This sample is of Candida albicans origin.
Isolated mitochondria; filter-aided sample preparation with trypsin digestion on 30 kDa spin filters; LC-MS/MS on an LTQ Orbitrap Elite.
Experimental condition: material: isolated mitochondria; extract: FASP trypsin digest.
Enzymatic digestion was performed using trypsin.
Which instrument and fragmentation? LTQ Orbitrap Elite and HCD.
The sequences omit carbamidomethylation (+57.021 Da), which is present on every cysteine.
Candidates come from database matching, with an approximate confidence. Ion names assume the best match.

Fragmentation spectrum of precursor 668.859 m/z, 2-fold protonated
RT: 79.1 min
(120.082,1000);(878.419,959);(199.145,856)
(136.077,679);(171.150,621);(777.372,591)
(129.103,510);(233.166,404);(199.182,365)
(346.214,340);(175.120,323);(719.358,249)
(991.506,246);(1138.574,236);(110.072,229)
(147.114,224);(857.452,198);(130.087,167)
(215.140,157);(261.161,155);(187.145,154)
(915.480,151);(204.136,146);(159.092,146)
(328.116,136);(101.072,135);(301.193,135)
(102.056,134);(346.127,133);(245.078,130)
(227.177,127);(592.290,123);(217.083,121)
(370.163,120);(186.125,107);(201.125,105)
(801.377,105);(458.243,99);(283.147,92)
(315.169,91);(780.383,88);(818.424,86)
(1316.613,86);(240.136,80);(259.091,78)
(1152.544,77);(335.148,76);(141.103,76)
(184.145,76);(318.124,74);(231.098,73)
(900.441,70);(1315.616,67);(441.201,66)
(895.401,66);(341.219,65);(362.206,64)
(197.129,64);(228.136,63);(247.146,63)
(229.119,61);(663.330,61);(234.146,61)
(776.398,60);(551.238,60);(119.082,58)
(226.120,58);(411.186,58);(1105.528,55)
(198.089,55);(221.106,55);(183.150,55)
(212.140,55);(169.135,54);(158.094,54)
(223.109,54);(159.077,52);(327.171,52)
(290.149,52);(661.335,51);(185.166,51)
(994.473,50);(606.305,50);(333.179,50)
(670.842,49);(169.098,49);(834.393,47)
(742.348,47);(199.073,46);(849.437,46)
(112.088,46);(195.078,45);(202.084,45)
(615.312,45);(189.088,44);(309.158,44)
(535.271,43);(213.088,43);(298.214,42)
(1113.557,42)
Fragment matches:
mz,ion
175.12,y1 +R
335.15,y2 +C
535.27,y4 +SI
592.29,y5 +G
663.33,y6 +A
777.37,y8 +GG
878.42,y9 +T
991.51,y10 +I
1138.57,y11 +F
199.15,b2 +VV
346.21,b3 +F
158.09,y1-NH3
318.12,y2-NH3
171.15,a2
112.09,immonium R-NH3
120.08,immonium F
Putative IDs: {"VVFITGGAGSICR": 0.99}
Modifications: only the fixed ones
Molecular formula: C58H97N17O17S
Explained intensity: 39%
Bond coverage: 9 of 12
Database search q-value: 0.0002
Species: Candida albicans
Precursor neutral mass: 1335.703 Da
Stretches of unproven order: S10-I11